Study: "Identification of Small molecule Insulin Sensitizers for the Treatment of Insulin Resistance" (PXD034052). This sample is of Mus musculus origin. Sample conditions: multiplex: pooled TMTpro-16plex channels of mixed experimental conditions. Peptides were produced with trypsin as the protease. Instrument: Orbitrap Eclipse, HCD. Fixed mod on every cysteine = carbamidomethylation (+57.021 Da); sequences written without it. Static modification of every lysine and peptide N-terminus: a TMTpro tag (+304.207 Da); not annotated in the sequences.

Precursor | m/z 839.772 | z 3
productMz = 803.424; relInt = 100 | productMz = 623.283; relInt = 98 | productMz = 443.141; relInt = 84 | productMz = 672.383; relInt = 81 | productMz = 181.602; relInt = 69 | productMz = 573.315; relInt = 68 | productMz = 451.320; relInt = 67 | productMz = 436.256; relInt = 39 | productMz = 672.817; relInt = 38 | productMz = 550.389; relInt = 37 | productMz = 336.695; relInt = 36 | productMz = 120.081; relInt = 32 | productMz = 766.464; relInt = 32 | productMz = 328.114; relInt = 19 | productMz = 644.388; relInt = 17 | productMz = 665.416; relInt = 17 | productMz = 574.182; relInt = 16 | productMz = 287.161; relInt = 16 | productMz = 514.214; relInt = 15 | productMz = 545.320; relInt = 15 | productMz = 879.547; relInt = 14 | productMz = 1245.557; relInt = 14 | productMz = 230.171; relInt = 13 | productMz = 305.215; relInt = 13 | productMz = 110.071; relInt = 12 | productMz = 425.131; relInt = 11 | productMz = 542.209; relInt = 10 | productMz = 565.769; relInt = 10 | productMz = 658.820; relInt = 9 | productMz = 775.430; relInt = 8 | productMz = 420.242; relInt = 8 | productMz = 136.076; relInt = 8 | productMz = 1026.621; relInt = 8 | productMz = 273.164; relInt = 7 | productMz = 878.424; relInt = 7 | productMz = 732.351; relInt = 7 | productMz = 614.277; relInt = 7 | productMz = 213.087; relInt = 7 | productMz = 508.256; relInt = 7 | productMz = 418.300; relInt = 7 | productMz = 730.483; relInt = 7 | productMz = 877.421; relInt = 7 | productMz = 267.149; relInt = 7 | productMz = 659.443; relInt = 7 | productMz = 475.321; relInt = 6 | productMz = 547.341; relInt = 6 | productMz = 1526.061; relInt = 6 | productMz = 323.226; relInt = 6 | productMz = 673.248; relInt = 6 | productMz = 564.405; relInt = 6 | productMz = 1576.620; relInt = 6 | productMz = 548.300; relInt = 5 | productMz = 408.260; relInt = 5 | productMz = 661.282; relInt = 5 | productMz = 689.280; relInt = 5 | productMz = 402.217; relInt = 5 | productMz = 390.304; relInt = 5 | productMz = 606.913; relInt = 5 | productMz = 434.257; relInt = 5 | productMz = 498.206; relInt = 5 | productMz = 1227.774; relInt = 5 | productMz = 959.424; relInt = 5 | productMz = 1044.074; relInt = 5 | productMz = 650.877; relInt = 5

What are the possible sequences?
  MHVMPDDDVFFITDVK, 99%

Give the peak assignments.
803.42: b4, 623.28: b8 2+, 443.14: int(PDDD), 672.38: b3, 573.32: b2, 451.32: y1, 436.26: b1, 672.82: b9 2+, 550.39: y2, 336.70: b3 2+, 120.08: immonium F, 766.46: y4, 328.11: int(PDD), 644.39: a3, 665.42: y3, 287.16: b2 2+, 545.32: a2, 879.55: y5, 1245.56: b8, 305.22: tag ion, 110.07: immonium H, 542.21: int(PDDDV), 565.77: b7 2+, 775.43: a4, 1026.62: y6, 614.28: b8-H2O 2+, 213.09: int(PD), 508.26: b6 2+, 408.26: a1, 689.28: int(PDDDVF), 402.22: b4 2+

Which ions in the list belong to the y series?
y1, y2, y3, y4, y5 and y6.

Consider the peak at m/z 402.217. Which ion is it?
Identity of m/z 402.217: b4 2+ - the first 4 residues (MHVM), charge 2+.

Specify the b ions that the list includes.
b1, b2, b3, b4, b6, b7, b8 and b9.

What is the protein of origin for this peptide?
Leucine-rich repeats and immunoglobulin-like domains protein 1 (Lrig1, P70193), residues 650 to 665.